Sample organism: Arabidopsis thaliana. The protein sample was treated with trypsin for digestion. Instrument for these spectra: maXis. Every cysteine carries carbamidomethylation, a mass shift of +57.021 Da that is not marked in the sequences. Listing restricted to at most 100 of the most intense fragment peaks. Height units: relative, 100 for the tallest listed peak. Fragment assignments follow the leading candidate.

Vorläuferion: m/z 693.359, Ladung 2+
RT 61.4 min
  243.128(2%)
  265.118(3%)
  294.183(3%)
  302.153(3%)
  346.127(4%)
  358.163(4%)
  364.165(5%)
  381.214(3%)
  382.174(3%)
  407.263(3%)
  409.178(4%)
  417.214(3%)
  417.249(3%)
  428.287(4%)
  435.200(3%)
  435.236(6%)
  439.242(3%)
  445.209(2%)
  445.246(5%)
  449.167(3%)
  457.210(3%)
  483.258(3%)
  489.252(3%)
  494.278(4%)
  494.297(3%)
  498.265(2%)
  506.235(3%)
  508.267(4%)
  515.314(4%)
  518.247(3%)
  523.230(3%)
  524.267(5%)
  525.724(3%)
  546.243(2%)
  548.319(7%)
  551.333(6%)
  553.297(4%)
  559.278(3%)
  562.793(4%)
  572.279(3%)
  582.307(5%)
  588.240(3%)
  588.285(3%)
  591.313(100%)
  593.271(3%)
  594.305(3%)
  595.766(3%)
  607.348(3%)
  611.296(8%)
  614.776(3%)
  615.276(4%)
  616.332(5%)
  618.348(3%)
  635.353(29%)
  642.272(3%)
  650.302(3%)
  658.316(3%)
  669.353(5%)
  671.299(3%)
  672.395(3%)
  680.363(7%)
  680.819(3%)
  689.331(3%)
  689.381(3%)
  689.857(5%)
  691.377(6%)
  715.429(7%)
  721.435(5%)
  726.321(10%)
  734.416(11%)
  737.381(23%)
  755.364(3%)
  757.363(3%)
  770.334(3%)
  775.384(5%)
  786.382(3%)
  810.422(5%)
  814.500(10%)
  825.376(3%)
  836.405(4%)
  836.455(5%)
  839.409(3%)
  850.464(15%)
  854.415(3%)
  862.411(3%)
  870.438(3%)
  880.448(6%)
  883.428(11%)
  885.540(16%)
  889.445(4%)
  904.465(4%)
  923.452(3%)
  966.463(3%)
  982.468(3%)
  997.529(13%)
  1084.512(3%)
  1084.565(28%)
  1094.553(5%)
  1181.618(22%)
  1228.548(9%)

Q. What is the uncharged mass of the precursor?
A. First m/z − 1.00728, then × 2: 1384.703 Da.

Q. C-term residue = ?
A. Lysine, K.

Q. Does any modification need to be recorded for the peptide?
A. No, none.

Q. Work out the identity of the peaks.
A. y2 +FK at 294.18, y3 +I at 407.26, y4 +S at 494.30, y6 +NE at 737.38, y7 +I at 850.46, y8 +F at 997.53, y9 +S at 1084.57, y10 +P at 1181.62, y10(2+) at 591.31, b3 +GFP at 302.15, y10-H2O(2+) at 582.31, internal PSFI at 445.25

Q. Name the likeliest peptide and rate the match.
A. GFPSFINESIFK
Estimated probability: 0.99

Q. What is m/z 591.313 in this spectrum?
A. The ion y10(2+) gives the peak at m/z 591.313; it corresponds to the last 10 residues (PSFINESIFK), charge 2+.

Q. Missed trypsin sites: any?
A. No missed cleavages.